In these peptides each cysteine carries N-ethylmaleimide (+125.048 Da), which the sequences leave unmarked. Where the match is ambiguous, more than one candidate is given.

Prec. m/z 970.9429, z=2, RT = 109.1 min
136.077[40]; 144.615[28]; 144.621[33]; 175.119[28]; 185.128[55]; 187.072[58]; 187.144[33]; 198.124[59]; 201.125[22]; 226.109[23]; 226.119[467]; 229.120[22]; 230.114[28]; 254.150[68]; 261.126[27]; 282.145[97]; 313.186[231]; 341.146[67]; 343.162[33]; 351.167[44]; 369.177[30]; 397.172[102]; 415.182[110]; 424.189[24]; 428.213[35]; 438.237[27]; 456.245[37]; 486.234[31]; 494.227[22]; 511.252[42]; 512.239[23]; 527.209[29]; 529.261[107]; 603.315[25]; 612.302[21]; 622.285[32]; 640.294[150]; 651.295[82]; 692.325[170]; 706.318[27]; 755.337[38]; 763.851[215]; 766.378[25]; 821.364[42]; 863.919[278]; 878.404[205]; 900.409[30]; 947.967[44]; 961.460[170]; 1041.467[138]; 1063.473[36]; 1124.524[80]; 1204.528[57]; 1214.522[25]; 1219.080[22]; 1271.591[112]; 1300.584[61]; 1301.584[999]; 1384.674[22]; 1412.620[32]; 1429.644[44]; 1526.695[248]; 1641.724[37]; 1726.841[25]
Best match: EGIDPQPYYWYTDQR(+10) [99%]
Elemental formula: C83[13C]6H119N17[15N]4O28
Calculated monoisotopic mass: 1939.8616 Da
Bonds covered: 13 of 14
From protein: Asparagine--tRNA ligase, cytoplasmic (AsnRS, Q9V434)
Residues whose order the peaks leave open: E1-G2
Marked peaks: 136.08 imm. Y | 185.13 y(1) | 187.07 b(2) | 198.12 internal-PQ-CO | 201.13 internal-ID-CO | 226.12 internal-PQ | 229.12 internal-ID | 261.13 internal-PY | 282.15 b(3)-H2O | 313.19 y(2) | 341.15 internal-DPQ | 397.17 b(4)-H2O | 415.18 b(4) | 424.19 internal-PYY | 428.21 y(3) | 486.23 internal-PQPY | 494.23 b(5)-H2O | 511.25 y(4)-H2O | 512.24 b(5) | 529.26 y(4) | 612.30 a(6) | 622.29 b(6)-H2O | 640.29 b(6) | 651.30 y(9)^2 | 692.33 y(5) | 706.32 y(10)-H2O^2 | 755.34 y(11)-NH3^2 | 763.85 y(11)^2 | 821.36 y(12)^2 | 878.40 y(6) | 900.41 b(8) | 1041.47 y(7) | 1063.47 b(9) | 1204.53 y(8) | 1301.58 y(9) | 1412.62 b(11) | 1429.64 y(10) | 1526.70 y(11) | 1641.72 y(12)

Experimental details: Species: Drosophila melanogaster. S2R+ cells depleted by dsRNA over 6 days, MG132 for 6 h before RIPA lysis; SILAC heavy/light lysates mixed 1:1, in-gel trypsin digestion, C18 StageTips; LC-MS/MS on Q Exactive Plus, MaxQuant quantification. Experimental condition: strain: S2R+; material: cells; silac mix: Hakai knockdown (heavy) vs lacZ control knockdown (light), forward. Digestion protease: trypsin. MS2 spectra: HCD, acquired on Q Exactive Plus.